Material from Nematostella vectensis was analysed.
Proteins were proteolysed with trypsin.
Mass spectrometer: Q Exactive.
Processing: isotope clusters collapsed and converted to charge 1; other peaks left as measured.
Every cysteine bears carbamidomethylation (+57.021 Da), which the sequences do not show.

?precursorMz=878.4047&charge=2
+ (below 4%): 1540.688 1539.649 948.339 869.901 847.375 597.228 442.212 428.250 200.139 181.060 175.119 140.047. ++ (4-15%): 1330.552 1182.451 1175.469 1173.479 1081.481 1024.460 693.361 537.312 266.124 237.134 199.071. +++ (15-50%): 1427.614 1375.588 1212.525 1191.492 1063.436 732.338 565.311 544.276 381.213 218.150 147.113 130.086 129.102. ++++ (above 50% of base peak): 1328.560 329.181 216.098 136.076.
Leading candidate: SQIVHQSEDGMYYAK 0.99
Modifications: none; Elemental formula: C76H114N20O26S; Precursor error: +0.8 ppm; Species: Nematostella vectensis; Precursor neutral mass: 1754.795 Da; Peptide ends: one end was not made by the enzyme; Order not fixed by the main ion series: S1-Q2, S7-E8
Peak labels:
147.113: y_1 +K
218.150: y_2 +A
381.213: y_3 +Y
544.276: y_4 +Y
732.338: y_6 +GM
847.375: y_7 +D
1063.436: y_9 +SE
1191.492: y_10 +Q
1328.560: y_11 +H
1427.614: y_12 +V
1540.688: y_13 +I
216.098: b_2 +SQ
329.181: b_3 +I
428.250: b_4 +V
565.311: b_5 +H
693.361: b_6 +Q
1024.460: b_9 +SED
1081.481: b_10 +G
1212.525: b_11 +M
1375.588: b_12 +Y
129.102: y_1-H2O
130.086: y_1-NH3
200.139: y_2-H2O
1173.479: y_10-H2O
199.071: b_2-NH3
537.312: a_5
869.901: precursor-NH3^2
237.134: internal-VH
266.124: internal-HQ
136.076: Imm-Y